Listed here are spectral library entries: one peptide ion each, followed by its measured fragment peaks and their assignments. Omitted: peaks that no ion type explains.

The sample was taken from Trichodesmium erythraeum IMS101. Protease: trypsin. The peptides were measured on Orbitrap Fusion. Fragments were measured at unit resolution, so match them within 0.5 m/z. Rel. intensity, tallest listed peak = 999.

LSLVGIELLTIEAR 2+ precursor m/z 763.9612
173.11,61 (a2)
175.18,73 (y1)
183.11,35 (b2-H2O)
201.15,115 (b2)
246.17,130 (y2)
296.17,329 (b3-H2O)
314.19,97 (b3)
357.16,69 (y3-H2O)
375.16,55 (y3)
385.24,56 (a4)
413.27,71 (b4)
442.23,37 (a5)
452.19,47 (b5-H2O)
488.25,53 (y4)
589.30,224 (y5)
590.26,60 (y5 iso1)
702.36,245 (y6)
703.39,105 (y6 iso1)
815.46,295 (y7)
816.47,138 (y7 iso1)
926.51,39 (y8-H2O)
944.51,470 (y8)
945.53,171 (y8 iso1)
1057.58,193 (y9)
1058.62,90 (y9 iso1)
1096.59,37 (y10-H2O)
1114.62,999 (y10)
1213.66,240 (y11)
1214.67,137 (y11 iso1)
1326.80,25 (y12)
Chance of being right: 99%

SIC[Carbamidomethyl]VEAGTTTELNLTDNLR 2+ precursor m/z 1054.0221
173.08,163 (a2)
175.09,114 (y1)
183.07,149 (b2-H2O)
201.10,331 (b2)
270.08,376 (y2-H2O)
361.10,620 (b3)
362.16,193 (b3 iso1)
402.22,569 (y3)
442.13,256 (b4-H2O)
460.20,286 (b4)
544.30,138 (y9^2)
618.28,482 (y5)
619.29,187 (y5 iso1)
642.31,148 (b6-H2O)
731.43,413 (y6)
845.46,282 (y7)
846.37,192 (y7 iso1)
958.58,278 (y8)
959.51,158 (y8 iso1)
1087.46,201 (y9)
1188.60,462 (y10)
1189.45,154 (y10 iso1)
1289.63,395 (y11)
1290.47,347 (y11 iso1)
1390.67,548 (y12)
1447.65,999 (y13)
1448.65,487 (y13 iso1)
1518.77,313 (y14)
1647.74,304 (y15)
1648.78,146 (y15 iso1)
Chance of being right: 99%

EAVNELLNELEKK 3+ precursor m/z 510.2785
147.02,168 (y1)
173.14,362 (a2)
183.07,281 (b2-H2O)
201.10,324 (b2)
275.22,170 (y2)
380.66,115 (y6^2)
385.17,156 (b7^2)
396.15,126 (b4-H2O)
404.24,224 (y3)
493.75,149 (y8^2)
517.32,299 (y4)
525.18,182 (b5-H2O)
558.29,219 (y9^2)
563.41,163 (b10^2)
615.28,209 (y10^2)
760.40,999 (y6)
761.39,390 (y6 iso1)
873.51,701 (y7)
883.46,180 (b8)
986.51,213 (y8)
Chance of being right: 99%

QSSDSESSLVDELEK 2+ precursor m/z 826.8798
147.13,224 (y1)
188.17,192 (a2)
198.05,210 (b2-H2O)
199.10,266 (b2-NH3)
216.14,234 (b2)
276.11,392 (y2)
286.16,137 (b3-NH3)
389.24,235 (y3)
400.09,238 (b4-H2O)
401.13,326 (b4-NH3)
418.19,230 (b4)
488.21,319 (b5-NH3)
500.27,181 (y4-H2O)
518.35,432 (y4)
617.22,272 (b6-NH3)
633.28,809 (y5)
704.29,200 (b7-NH3)
732.34,526 (y6)
791.24,138 (b8-NH3)
817.84,491 (p-H2O^2)
845.44,406 (y7)
903.36,239 (b9-H2O)
932.46,448 (y8)
1001.53,279 (y9-H2O)
1019.53,999 (y9)
1020.55,653 (y9 iso1)
1117.45,276 (b11-H2O)
1148.56,424 (y10)
1235.54,313 (y11)
1236.59,218 (y11 iso1)
1246.46,321 (b12-H2O)
1437.78,222 (y13)
Chance of being right: 99%

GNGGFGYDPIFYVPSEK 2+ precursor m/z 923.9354
136.14,92 (immonium Y)
211.12,137 (b3-H2O)
258.13,155 (a4 or y2-H2O)
269.05,112 (b4-NH3)
276.10,176 (y2)
286.12,82 (b4)
415.14,104 (b5-H2O)
433.20,79 (b5)
442.21,73 (y4-H2O)
443.19,80 (y4-NH3)
460.19,999 (y4)
461.23,171 (y4 iso1)
472.18,71 (b6-H2O)
473.27,121 (b6-NH3)
559.25,179 (y5)
636.33,165 (b7-NH3)
722.31,92 (y6)
961.38,131 (b10-NH3)
1079.55,165 (y9)
Chance of being right: 99%

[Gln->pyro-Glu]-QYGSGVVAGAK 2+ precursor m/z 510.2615
136.03,314 (immonium Y)
147.13,230 (y1)
218.09,177 (y2)
247.09,531 (a2)
275.13,999 (y3 or b2)
332.10,96 (b3)
346.22,800 (y4)
401.12,347 (b4-H2O)
419.18,66 (b4)
445.29,863 (y5)
458.20,521 (b5-H2O)
476.17,171 (b5)
544.35,124 (y6)
557.28,128 (b6-H2O)
575.19,204 (b6)
601.35,812 (y7)
688.44,145 (y8)
745.46,289 (y9)
746.41,121 (y9 iso1)
Chance of being right: 99%